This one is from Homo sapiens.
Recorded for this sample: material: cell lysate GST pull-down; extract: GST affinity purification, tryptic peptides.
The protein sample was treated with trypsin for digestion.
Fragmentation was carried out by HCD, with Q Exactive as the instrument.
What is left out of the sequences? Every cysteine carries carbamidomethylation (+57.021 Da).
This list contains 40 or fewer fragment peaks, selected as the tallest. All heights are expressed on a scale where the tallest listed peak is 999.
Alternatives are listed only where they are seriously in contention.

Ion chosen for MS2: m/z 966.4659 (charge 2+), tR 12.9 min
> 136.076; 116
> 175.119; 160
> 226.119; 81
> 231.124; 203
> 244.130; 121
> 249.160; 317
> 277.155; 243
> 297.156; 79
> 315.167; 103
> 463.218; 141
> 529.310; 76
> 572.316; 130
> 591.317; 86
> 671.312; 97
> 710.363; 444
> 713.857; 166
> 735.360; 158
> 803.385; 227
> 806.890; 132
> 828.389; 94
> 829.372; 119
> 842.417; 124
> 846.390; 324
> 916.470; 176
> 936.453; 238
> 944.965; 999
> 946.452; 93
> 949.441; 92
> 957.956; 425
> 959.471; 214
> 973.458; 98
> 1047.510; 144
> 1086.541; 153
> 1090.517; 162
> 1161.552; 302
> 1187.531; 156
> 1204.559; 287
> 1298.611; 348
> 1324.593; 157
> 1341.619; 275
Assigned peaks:
ion	m/z
imm Y	136.076
y1	175.119
internal-DK	244.130
a2	249.160
b2	277.155
internal-ADK	315.167
b4	463.218
y4	572.316
b5	591.317
y11(2+)	671.312
b6-H2O	710.363
y12(2+)	735.360
y14(2+)	828.389
y7-NH3	829.372
b7	842.417
y7	846.390
prec-NH3(2+)	957.956
y8	959.471
b8	973.458
b9	1086.541
y9	1090.517
y10-NH3	1187.531
y10	1204.559
y11-NH3	1324.593
y11	1341.619
Candidates: {"YIADKHNMLGGCPK(+43.01)ER": "moderate, 80%"}